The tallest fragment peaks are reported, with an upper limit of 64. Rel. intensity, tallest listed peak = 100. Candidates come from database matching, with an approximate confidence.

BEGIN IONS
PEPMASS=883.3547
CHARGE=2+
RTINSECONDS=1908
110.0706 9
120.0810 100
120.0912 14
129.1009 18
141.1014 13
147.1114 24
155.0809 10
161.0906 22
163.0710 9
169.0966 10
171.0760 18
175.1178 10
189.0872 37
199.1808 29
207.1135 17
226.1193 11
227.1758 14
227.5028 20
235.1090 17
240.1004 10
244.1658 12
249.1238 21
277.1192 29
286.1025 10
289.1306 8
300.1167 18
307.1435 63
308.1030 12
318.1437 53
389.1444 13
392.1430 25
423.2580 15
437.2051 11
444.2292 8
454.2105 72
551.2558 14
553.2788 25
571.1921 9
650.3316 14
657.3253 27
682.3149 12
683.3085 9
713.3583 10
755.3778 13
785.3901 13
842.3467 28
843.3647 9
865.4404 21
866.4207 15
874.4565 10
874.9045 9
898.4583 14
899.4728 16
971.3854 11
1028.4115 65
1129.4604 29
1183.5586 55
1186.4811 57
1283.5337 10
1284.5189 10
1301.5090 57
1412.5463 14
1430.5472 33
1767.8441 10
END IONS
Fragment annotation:
120.0810	F immonium
129.1009	y1-H2O
147.1114	y1
161.0906	a2
171.0760	b2-H2O
189.0872	b2
249.1238	int. FE-CO
277.1192	int. FE
289.1306	y2-H2O
307.1435	y2
308.1030	int. FC[Carbamidomethyl]
318.1437	b3-H2O
389.1444	int. C[Carbamidomethyl]EV
392.1430	int. FED
454.2105	y3
553.2788	y4
682.3149	y5
842.3467	y6
971.3854	y7
1028.4115	y8
1129.4604	y9
1186.4811	y10
1301.5090	y11
1412.5463	y12-H2O
1430.5472	y12
Call: TSFEDGTGEC[Carbamidomethyl]EVFC[Carbamidomethyl]K [0.99]
Elemental formula: C73H108N18O29S2 | Precursor error: -1.3 ppm | Matched intensity: 60% | Bond coverage: 13 of 14 | Protein: Heat shock 70 kDa protein 4L (HSPA4L, A0A3Q1M7L5) | Order taken from the database: T1-S2

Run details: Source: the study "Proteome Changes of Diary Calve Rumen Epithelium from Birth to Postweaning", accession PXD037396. The sample was obtained from Bos taurus. Sample conditions: strain: Holstein; material: rumen epithelium. Protein digestion was performed with trypsin. The fragmentation method was HCD, and the measurements were made on Q Exactive HF.